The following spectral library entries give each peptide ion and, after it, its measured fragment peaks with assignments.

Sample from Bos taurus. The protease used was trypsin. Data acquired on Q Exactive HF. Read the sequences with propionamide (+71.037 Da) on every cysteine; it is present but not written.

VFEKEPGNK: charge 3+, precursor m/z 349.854
672.3664 : 14 y_6 | 584.3088 : 5 | 544.2690 : 11 y_5 | 534.2563 : 8 internal FEKE | 526.2632 : 13 y_5-H2O | 474.7413 : 34 y_8++ | 470.2625 : 59 | 448.2527 : 6 | 428.2522 : 5 | 415.2291 : 56 y_4 |
411.1945 : 5 | 401.2079 : 11 y_7++ | 392.2025 : 24 y_7-H2O++ | 383.6995 : 5 | 373.2079 : 26 | 369.1774 : 9 | 359.2026 : 7 | 342.1669 : 15 | 336.6858 : 8 y_6++ | 332.6558 : 8 |
330.7417 : 5 | 318.1769 : 9 y_3 | 303.5787 : 6 | 292.6607 : 10 | 287.1346 : 6 | 277.1179 : 10 | 270.1073 : 4 | 263.1388 : 6 | 258.1443 : 9 | 249.1221 : 25 |
247.1440 : 6 b_2 | 244.1643 : 9 | 240.1333 : 19 | 235.6333 : 9 | 228.1342 : 9 | 227.1031 : 5 | 226.1207 : 5 | 222.1227 : 6 | 219.1493 : 26 a_2 | 214.6282 : 6 |
212.9767 : 14 | 208.1183 : 8 y_4++ | 200.1392 : 100 | 187.1446 : 11 | 185.0918 : 8 | 183.1130 : 13 | 175.1189 : 13 | 155.1181 : 10 | 152.0710 : 4 | 147.1131 : 24 y_1 |
141.1019 : 6 | 130.0863 : 13 y_1-NH3 | 129.1021 : 71 y_1-H2O | 120.0810 : 85 imm. F | 115.0858 : 5 | 102.0551 : 7 imm. E | 101.1076 : 4 imm. K | 101.0710 : 10 | 88.0395 : 9 | 86.0968 : 40 |
84.0811 : 34 imm. K-NH3 | 84.0449 : 17 imm. E-H2O | 74.0604 : 14 y_1++ | 73.0847 : 6
Probability: 99%

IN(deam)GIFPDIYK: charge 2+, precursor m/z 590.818
1067.5380 : 8 y_9 | 967.5619 : 8 | 953.5103 : 2 | 952.4843 : 2 | 942.9667 : 2 | 854.4700 : 5 | 782.4050 : 12 y_6 | 771.3257 : 2 | 755.4072 : 6 | 722.3762 : 2 |
641.3632 : 2 | 636.3306 : 4 | 635.3379 : 14 y_5 | 534.2537 : 4 | 473.2334 : 2 | 457.2436 : 6 | 423.2597 : 3 y_3 | 398.2395 : 2 | 391.1932 : 2 | 371.2263 : 4 |
369.1761 : 3 | 360.1924 : 2 | 353.2178 : 5 | 341.1816 : 2 | 326.2426 : 3 | 326.1704 : 4 internal PDI | 310.1752 : 3 y_2 | 303.5655 : 2 | 299.1695 : 4 | 294.1797 : 3 |
286.1387 : 11 b_3 | 270.1078 : 6 | 258.1443 : 2 a_3 | 243.1336 : 2 | 242.1501 : 2 | 240.1327 : 2 | 230.1133 : 22 | 229.1180 : 9 b_2 | 228.1332 : 2 | 215.1382 : 2 |
213.1594 : 20 | 213.0863 : 4 internal PD | 201.1243 : 6 a_2 | 197.1277 : 5 | 187.1439 : 2 | 185.1648 : 33 | 175.1181 : 7 | 173.1285 : 2 | 166.0860 : 7 | 159.0912 : 2 |
147.1130 : 8 y_1 | 143.1173 : 3 | 136.0756 : 10 imm. Y | 130.0860 : 3 y_1-NH3 | 129.1027 : 8 y_1-H2O | 120.0809 : 16 imm. F | 110.0713 : 4 | 102.0552 : 4 | 101.0710 : 3 | 86.1030 : 2 |
86.0967 : 100 imm. L/I | 86.0905 : 2 | 84.0810 : 4 imm. K-NH3 | 84.0445 : 4
Probability: 98%